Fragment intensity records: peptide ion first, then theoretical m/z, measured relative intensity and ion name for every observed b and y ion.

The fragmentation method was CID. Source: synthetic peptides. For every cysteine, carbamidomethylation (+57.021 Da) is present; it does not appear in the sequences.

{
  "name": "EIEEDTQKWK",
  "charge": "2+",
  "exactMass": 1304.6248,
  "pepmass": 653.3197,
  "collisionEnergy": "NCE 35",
  "productMz": [243.1339, 333.1921, 345.7003, 372.1765, 403.2138, 461.2871, 487.2273, 501.2191, 580.2669, 588.7984, 589.3456, 616.2460, 690.3933, 717.2938, 805.4203, 845.3523, 934.4629, 973.4473, 1063.5055, 1159.5266, 1176.5895],
  "rel_int": [11, 62, 5, 7, 8, 26, 2, 4, 8, 24, 61, 14, 100, 6, 88, 12, 85, 12, 94, 37, 1],
  "ion": ["b2", "y2", "y5 2+", "b3", "y6 2+", "y3", "b8 2+", "b4", "b9 2+", "y9 2+", "y4", "b5", "y5", "b6", "y6", "b7", "y7", "b8", "y8", "b9", "y9"]
}

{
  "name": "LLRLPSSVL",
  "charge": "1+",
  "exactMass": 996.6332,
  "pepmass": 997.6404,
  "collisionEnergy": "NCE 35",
  "productMz": [318.2024, 383.2765, 405.2344, 496.3606, 502.2871, 593.4133, 615.3712, 680.4454, 767.4774, 771.4723, 866.5458, 884.5564],
  "rel_int": [1, 27, 1, 15, 19, 1, 8, 3, 11, 10, 35, 100],
  "ion": ["y3", "b3", "y4", "b4", "y5", "b5", "y6", "b6", "b7", "y7", "b8", "y8"]
}

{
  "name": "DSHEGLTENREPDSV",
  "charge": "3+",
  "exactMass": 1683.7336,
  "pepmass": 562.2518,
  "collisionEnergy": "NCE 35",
  "productMz": [203.0663, 205.1183, 235.0875, 320.1403, 320.1452, 340.1252, 370.6641, 408.6960, 417.1980, 435.1854, 469.1678, 473.2173, 492.2069, 523.7411, 526.1892, 546.2406, 570.2574, 580.2831, 608.7938, 634.7787, 639.2733, 673.3151, 683.3051, 702.3417, 740.8186, 741.8446, 784.3346, 785.3606, 816.3846, 869.3635, 945.4272, 983.4065, 1046.4749, 1139.5076, 1268.5502],
  "rel_int": [1, 5, 1, 1, 1, 1, 3, 2, 23, 10, 3, 4, 4, 23, 2, 6, 12, 1, 1, 90, 6, 1, 6, 3, 61, 10, 100, 18, 6, 3, 1, 1, 1, 1, 1],
  "ion": ["b2", "y2", "b4 2+", "b6 2+", "y3", "b3", "b7 2+", "y7 2+", "y4", "b8 2+", "b4", "y8 2+", "b9 2+", "y9 2+", "b5", "y5", "b10 2+", "y10 2+", "y11 2+", "b11 2+", "b6", "y12 2+", "b12 2+", "y6", "b13 2+", "y13 2+", "b14 2+", "y14 2+", "y7", "b8", "y8", "b9", "y9", "b10", "b11"]
}

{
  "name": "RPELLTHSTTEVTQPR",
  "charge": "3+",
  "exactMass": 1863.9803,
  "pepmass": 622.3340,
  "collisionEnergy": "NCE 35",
  "productMz": [175.1190, 192.1055, 248.6475, 251.1426, 254.1611, 272.1717, 305.1896, 355.7134, 365.1981, 383.2037, 400.2303, 415.7220, 424.2429, 466.2458, 467.7589, 496.2878, 501.2780, 509.7618, 518.2827, 568.8066, 578.2913, 600.3464, 609.3719, 628.8151, 633.3279, 682.8621, 685.3572, 710.4196, 729.3890, 733.3859, 741.8992, 797.4152, 806.4205, 830.4366, 845.9416, 847.4785, 854.9468, 931.4843, 934.5105, 1018.5164, 1035.5582, 1136.6058, 1155.5753, 1256.6229, 1265.6484, 1364.7168, 1369.7070, 1593.8231],
  "rel_int": [1, 1, 1, 2, 12, 25, 1, 4, 5, 14, 19, 34, 57, 2, 90, 11, 81, 34, 24, 16, 28, 82, 29, 2, 46, 35, 2, 70, 65, 16, 8, 42, 8, 100, 6, 37, 15, 75, 5, 58, 2, 1, 2, 1, 1, 1, 1, 1],
  "ion": ["y1", "b3 2+", "b4 2+", "y4 2+", "b2", "y2", "b5 2+", "b6 2+", "y6 2+", "b3", "y3", "y7 2+", "b7 2+", "y8 2+", "b8 2+", "b4", "y4", "y9 2+", "b9 2+", "b10 2+", "y10 2+", "y5", "b5", "y11 2+", "b11 2+", "b12 2+", "y12 2+", "b6", "y6", "b13 2+", "y13 2+", "b14 2+", "y14 2+", "y7", "b15 2+", "b7", "y15 2+", "y8", "b8", "y9", "b9", "b10", "y10", "y11", "b11", "b12", "y12", "b14"]
}

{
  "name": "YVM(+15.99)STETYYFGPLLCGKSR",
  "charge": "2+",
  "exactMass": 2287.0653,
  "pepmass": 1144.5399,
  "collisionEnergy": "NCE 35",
  "productMz": [390.2459, 410.1744, 447.2674, 494.2738, 497.2065, 598.2542, 607.2980, 649.3397, 720.3821, 727.2967, 730.8714, 781.3952, 828.3444, 833.4662, 845.9165, 930.5189, 939.9564, 987.5404, 991.4077, 1013.4741, 1013.9681, 1134.6088, 1154.4711, 1297.6721, 1301.5394, 1358.5609, 1455.6136, 1460.7355, 1561.7832, 1681.7819, 1690.8258, 1791.8734, 1841.8125, 1878.9055],
  "rel_int": [1, 5, 5, 1, 1, 1, 17, 1, 13, 4, 2, 3, 3, 2, 2, 34, 11, 100, 3, 20, 20, 60, 2, 65, 8, 3, 1, 34, 31, 2, 11, 4, 1, 6],
  "ion": ["y3", "b3", "y4", "y9 2+", "b4", "b5", "y5", "y11 2+", "y6", "b6", "y12 2+", "y13 2+", "b7", "y7", "y14 2+", "y8", "y16 2+", "y9", "b8", "y17 2+", "b17 2+", "y10", "b9", "y11", "b10", "b11", "b12", "y12", "y13", "b14", "y14", "y15", "b15", "y16"]
}

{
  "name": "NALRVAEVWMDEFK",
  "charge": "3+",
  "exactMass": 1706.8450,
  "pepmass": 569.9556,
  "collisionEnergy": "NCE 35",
  "productMz": [186.0873, 212.1155, 228.1399, 277.6741, 294.1812, 299.1714, 313.1927, 335.1493, 377.7140, 423.2238, 427.2481, 428.1889, 455.2725, 477.7231, 520.2878, 538.2507, 542.2444, 554.3409, 577.7630, 585.8080, 625.3780, 627.2972, 643.3215, 669.2913, 705.3477, 707.8428, 754.4206, 761.8898, 781.3770, 797.4083, 853.4890, 855.3705, 954.4390, 1039.5684, 1083.4816, 1154.5187, 1170.6088, 1253.5870],
  "rel_int": [4, 1, 1, 1, 6, 3, 3, 3, 10, 4, 33, 33, 3, 23, 43, 28, 8, 5, 2, 8, 7, 1, 4, 53, 16, 4, 34, 100, 8, 5, 41, 61, 8, 4, 4, 1, 1, 1],
  "ion": ["b2", "y3 2+", "b4 2+", "b5 2+", "y2", "b3", "b6 2+", "y5 2+", "b7 2+", "y3", "b8 2+", "y6 2+", "b4", "y7 2+", "b9 2+", "y4", "y8 2+", "b5", "y9 2+", "b10 2+", "b6", "y10 2+", "b11 2+", "y5", "y11 2+", "b12 2+", "b7", "y12 2+", "b13 2+", "y13 2+", "b8", "y6", "y7", "b9", "y8", "y9", "b10", "y10"]
}

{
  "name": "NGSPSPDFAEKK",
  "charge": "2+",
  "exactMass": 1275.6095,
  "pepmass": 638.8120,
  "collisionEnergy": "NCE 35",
  "productMz": [172.0717, 259.1037, 275.2078, 356.1565, 404.2504, 417.7214, 443.1885, 461.2375, 475.2875, 509.7638, 540.2413, 553.2798, 565.7593, 581.7906, 622.3559, 655.2682, 737.3828, 802.3366, 834.4356, 873.3737, 921.4677, 1002.4163, 1018.5204, 1105.5524, 1130.5112, 1162.5739],
  "rel_int": [1, 13, 6, 1, 1, 2, 1, 2, 3, 64, 1, 21, 1, 11, 22, 6, 1, 1, 17, 2, 6, 5, 100, 1, 3, 1],
  "ion": ["b2", "b3", "y2", "b4", "y3", "y7 2+", "b5", "y8 2+", "y4", "y9 2+", "b6", "y10 2+", "b11 2+", "y11 2+", "y5", "b7", "y6", "b8", "y7", "b9", "y8", "b10", "y9", "y10", "b11", "y11"]
}

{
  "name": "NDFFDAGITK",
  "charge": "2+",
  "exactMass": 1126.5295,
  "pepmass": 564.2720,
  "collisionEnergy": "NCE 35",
  "productMz": [230.0771, 245.1552, 248.1605, 302.6687, 361.2445, 377.1456, 418.2660, 449.7371, 489.3031, 507.2505, 524.2140, 604.3301, 639.2409, 710.2780, 751.3985, 767.2995, 880.3835, 898.4669, 981.4312, 1013.4938],
  "rel_int": [25, 1, 10, 1, 3, 58, 10, 4, 14, 7, 12, 41, 5, 3, 100, 2, 8, 82, 3, 2],
  "ion": ["b2", "y5 2+", "y2", "y6 2+", "y3", "b3", "y4", "y8 2+", "y5", "y9 2+", "b4", "y6", "b5", "b6", "y7", "b7", "b8", "y8", "b9", "y9"]
}

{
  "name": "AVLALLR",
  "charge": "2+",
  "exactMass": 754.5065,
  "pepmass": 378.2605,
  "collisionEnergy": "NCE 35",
  "productMz": [171.1128, 175.1190, 284.1969, 288.2030, 293.2078, 342.7420, 355.2340, 401.2871, 468.3181, 472.3242, 581.4021, 585.4083, 684.4767],
  "rel_int": [32, 2, 14, 7, 22, 1, 11, 16, 6, 31, 3, 100, 1],
  "ion": ["b2", "y1", "b3", "y2", "y5 2+", "y6 2+", "b4", "y3", "b5", "y4", "b6", "y5", "y6"]
}

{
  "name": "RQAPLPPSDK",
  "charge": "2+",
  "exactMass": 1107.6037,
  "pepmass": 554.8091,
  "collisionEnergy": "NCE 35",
  "productMz": [262.1397, 272.1423, 285.1670, 332.2005, 349.1718, 356.2041, 377.2107, 380.7269, 412.7292, 424.2429, 446.2245, 453.2568, 543.2773, 566.3409, 656.3614, 663.3937, 753.4141, 760.4464, 824.4512, 847.4785, 952.5098, 962.5054],
  "rel_int": [4, 1, 2, 2, 1, 5, 1, 1, 1, 3, 13, 2, 71, 100, 1, 12, 5, 1, 2, 8, 2, 27],
  "ion": ["y2", "y5 2+", "b2", "b6 2+", "y3", "b3", "y7 2+", "b7 2+", "y8 2+", "b8 2+", "y4", "b4", "y5", "b5", "y6", "b6", "y7", "b7", "y8", "b8", "y9", "b9"]
}